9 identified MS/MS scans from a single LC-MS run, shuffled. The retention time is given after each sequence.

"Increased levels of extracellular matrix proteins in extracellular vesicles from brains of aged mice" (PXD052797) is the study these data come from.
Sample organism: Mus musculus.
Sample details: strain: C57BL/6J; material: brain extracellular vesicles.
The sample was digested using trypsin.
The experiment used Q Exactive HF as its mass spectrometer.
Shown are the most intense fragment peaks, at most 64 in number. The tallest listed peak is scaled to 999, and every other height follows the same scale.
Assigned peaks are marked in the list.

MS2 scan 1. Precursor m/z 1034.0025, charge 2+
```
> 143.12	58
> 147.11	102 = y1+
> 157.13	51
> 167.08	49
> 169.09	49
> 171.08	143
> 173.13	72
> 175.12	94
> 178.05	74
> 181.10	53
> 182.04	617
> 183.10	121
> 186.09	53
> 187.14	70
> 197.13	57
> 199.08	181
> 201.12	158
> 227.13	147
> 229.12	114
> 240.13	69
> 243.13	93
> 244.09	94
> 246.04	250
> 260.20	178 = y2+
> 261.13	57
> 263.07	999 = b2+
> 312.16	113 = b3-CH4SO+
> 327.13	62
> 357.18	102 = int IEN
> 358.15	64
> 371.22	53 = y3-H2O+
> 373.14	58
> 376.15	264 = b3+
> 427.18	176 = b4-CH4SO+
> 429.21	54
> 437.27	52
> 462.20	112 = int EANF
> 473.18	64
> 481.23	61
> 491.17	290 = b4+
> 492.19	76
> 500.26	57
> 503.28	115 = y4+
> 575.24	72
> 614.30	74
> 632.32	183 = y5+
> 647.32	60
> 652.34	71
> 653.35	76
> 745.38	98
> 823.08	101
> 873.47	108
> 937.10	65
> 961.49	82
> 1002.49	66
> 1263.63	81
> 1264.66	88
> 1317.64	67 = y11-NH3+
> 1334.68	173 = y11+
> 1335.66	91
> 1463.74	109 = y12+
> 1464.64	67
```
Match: DM(ox)IDLEANFEKIENELK
ID confidence: 0.99
Alternatives: -
Elution time: 35.9 minutes

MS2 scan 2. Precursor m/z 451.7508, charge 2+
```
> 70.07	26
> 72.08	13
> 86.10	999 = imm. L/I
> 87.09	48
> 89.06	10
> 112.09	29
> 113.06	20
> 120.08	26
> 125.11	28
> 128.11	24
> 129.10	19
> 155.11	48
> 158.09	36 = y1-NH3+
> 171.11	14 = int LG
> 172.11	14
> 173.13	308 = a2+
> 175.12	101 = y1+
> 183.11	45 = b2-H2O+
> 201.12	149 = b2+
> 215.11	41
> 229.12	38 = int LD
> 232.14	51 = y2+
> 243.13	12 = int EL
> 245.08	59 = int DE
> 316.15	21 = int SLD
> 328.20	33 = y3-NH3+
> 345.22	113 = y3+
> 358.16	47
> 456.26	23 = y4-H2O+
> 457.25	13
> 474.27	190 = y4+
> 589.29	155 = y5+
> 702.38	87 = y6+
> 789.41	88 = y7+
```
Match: LSLDELGR
ID confidence: 0.99
Alternatives: -
Elution time: 27.7 minutes

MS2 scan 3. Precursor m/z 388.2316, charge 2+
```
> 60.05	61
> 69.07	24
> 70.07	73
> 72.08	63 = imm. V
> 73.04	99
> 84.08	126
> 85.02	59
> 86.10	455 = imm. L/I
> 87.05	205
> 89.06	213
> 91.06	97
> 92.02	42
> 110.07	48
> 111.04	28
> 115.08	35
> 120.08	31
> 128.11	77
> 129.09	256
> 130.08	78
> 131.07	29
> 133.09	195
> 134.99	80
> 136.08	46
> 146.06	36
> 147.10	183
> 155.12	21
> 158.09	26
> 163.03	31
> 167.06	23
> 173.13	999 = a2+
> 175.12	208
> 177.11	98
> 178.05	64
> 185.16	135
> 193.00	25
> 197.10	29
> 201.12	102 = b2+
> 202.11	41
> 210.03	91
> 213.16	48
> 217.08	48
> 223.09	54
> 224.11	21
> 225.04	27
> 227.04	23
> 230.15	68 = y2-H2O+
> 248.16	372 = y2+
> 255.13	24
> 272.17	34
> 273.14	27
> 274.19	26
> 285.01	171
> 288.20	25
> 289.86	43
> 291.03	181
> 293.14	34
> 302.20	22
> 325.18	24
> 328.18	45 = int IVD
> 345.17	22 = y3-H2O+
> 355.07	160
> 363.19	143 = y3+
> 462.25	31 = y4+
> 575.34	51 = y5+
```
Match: SIIVDTK
ID confidence: 0.90
Alternatives: -
Elution time: 20.1 minutes

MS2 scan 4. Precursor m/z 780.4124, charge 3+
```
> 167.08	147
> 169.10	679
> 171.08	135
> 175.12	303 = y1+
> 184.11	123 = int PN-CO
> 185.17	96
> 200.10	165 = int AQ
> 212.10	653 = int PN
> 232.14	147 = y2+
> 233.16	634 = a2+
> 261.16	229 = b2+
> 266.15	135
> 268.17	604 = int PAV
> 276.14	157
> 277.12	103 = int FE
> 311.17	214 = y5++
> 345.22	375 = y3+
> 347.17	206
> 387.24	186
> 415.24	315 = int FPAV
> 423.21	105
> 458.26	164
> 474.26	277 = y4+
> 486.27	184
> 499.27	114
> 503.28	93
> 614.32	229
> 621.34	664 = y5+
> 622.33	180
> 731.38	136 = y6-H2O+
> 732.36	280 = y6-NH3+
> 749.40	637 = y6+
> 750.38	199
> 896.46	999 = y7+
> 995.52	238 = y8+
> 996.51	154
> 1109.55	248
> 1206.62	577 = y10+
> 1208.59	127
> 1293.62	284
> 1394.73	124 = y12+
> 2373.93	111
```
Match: LFPAVFAQATSPNVFQFELGR
ID confidence: 0.99
Alternatives: -
Elution time: 37.7 minutes

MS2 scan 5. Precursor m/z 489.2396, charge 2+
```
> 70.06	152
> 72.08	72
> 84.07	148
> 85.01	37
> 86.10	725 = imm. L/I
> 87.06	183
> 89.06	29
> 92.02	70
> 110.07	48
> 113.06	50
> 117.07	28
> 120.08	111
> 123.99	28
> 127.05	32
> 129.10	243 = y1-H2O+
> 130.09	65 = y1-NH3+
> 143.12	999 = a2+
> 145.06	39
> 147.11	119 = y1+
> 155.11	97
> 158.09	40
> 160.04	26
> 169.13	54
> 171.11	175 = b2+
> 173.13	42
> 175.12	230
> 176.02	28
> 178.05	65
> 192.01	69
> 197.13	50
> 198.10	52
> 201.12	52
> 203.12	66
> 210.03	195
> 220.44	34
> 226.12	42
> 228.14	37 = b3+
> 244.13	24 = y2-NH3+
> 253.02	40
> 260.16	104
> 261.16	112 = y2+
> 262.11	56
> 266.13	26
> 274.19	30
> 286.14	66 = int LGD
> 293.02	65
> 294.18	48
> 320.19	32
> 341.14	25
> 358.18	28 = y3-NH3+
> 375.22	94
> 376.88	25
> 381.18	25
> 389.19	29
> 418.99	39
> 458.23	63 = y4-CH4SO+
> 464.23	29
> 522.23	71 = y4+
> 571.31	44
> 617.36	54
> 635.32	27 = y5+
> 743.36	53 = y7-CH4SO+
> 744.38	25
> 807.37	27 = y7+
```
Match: GLGDIM(ox)NNK
ID confidence: 0.99
Alternatives: -
Elution time: 18.3 minutes

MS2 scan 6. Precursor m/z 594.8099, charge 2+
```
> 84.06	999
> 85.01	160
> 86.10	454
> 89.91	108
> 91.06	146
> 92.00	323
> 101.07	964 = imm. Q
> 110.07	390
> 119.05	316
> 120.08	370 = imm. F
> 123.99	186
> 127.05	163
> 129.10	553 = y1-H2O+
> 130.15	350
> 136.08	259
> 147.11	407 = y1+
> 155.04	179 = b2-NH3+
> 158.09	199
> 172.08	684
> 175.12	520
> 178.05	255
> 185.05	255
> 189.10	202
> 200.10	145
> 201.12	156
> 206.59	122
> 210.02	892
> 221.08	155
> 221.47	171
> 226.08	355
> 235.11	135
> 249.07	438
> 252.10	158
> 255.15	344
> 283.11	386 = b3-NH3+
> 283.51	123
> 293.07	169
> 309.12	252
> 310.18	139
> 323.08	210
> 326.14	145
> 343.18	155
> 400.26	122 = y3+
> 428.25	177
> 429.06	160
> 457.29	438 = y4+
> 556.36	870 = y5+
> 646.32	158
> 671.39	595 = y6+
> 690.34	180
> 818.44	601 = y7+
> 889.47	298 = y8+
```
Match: GNQAFDVGRPK
ID confidence: 0.98
Alternatives: -
Elution time: 24.3 minutes

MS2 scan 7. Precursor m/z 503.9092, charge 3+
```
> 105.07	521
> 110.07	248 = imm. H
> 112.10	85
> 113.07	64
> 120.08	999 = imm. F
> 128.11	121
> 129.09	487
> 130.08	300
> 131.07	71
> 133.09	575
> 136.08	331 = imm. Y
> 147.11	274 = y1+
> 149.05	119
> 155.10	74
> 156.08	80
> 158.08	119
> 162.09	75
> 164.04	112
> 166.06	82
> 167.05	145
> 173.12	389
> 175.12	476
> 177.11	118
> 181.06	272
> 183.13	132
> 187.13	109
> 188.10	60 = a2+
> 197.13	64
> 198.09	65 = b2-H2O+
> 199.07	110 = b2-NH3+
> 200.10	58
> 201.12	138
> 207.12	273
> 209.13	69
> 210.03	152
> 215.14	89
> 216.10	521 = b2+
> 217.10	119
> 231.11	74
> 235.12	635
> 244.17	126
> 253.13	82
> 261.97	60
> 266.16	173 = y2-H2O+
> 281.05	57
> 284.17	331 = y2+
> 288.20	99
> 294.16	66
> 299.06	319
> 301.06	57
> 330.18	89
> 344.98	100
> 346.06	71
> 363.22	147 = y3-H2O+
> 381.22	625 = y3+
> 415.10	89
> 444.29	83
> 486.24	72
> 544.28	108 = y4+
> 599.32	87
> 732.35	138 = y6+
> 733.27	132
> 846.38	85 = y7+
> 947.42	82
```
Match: SQFSLTNGMYPHK
ID confidence: 0.99
Alternatives: -
Elution time: 28.4 minutes

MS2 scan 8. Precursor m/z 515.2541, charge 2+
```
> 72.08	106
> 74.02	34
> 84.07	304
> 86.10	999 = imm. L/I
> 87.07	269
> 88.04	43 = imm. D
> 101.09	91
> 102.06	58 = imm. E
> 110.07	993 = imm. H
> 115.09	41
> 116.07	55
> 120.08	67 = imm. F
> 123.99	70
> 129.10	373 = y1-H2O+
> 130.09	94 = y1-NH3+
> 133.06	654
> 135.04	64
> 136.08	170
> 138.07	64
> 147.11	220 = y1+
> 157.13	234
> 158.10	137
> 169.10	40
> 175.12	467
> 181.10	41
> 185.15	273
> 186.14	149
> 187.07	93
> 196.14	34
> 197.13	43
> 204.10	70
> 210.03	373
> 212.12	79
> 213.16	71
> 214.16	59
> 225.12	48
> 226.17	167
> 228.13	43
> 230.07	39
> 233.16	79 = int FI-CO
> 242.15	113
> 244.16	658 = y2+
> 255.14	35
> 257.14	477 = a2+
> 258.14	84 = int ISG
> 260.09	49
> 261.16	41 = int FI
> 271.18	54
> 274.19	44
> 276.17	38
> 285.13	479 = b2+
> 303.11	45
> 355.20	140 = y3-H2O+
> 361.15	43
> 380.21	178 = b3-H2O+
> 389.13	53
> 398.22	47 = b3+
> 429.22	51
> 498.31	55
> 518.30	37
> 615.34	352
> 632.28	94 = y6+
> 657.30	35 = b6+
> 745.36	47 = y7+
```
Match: HFISGDEPK
ID confidence: 0.99
Alternatives: -
Elution time: 18.9 minutes

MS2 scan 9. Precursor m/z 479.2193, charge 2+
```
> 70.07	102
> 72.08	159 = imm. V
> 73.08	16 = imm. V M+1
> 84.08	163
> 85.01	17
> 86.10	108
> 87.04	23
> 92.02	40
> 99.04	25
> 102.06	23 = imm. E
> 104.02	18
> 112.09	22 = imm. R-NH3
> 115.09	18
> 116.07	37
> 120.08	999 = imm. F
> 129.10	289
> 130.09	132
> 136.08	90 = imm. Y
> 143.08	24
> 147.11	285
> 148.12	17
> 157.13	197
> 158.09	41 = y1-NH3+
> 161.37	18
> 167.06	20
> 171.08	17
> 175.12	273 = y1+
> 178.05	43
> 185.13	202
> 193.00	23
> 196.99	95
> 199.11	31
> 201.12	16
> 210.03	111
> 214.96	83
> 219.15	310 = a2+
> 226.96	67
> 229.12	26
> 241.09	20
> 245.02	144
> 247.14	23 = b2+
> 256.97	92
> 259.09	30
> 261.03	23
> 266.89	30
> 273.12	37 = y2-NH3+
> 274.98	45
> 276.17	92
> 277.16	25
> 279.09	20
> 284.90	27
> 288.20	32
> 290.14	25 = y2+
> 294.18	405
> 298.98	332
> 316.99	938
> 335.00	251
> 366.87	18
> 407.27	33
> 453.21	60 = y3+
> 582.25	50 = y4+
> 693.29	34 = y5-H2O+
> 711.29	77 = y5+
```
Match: FVEEYDR
ID confidence: 0.98
Alternatives: -
Elution time: 20.4 minutes